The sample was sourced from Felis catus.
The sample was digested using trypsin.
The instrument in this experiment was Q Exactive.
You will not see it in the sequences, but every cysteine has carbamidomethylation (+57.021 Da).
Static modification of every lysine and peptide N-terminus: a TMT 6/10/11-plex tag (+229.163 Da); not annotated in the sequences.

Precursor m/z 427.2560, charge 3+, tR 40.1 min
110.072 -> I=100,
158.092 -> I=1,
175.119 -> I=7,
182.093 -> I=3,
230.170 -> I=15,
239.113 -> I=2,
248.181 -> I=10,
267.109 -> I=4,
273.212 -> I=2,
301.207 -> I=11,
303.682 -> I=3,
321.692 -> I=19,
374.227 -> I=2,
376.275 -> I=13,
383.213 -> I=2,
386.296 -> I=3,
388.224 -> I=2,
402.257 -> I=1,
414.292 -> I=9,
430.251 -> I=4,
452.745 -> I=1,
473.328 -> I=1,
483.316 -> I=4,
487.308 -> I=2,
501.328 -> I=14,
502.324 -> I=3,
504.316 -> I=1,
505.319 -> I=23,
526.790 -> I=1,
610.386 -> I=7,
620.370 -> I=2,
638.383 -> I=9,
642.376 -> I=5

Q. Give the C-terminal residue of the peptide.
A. K, lysine.

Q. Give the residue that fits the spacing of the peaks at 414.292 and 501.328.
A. A difference of 87.036 is observed; it matches serine (S), residue mass 87.032.

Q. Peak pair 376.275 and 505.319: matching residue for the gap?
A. Measured gap 129.044 versus residue mass 129.043: a match to glutamate (E).

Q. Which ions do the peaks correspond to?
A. {"imm. H": 110.07, "y2": 505.32, "y3^2": 321.69, "tag ion": 230.17, "b3": 501.33, "y1": 376.28, "b1": 301.21, "b4": 638.38, "b2": 414.29, "a4": 610.39, "y3": 642.38, "b3-H2O": 483.32, "internal-HE": 267.11, "a2": 386.30, "internal-HE-CO": 239.11, "y2-H2O": 487.31, "a1": 273.21, "b5^2": 388.22, "b4-H2O": 620.37, "a3": 473.33, "b6^2": 452.75}

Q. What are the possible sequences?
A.
  AISHHEK (prob. 0.99)

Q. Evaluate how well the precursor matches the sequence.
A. m/z (calc) = 427.2556; error = +0.9 ppm.

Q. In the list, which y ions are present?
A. y1, y2 and y3.

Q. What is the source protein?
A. Serotransferrin (TF, A0ABI7XZV6), residues 370 to 376.

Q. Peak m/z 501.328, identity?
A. The peak at m/z 501.328 is assigned to b3, which represents the first 3 residues (AIS), charge 1+.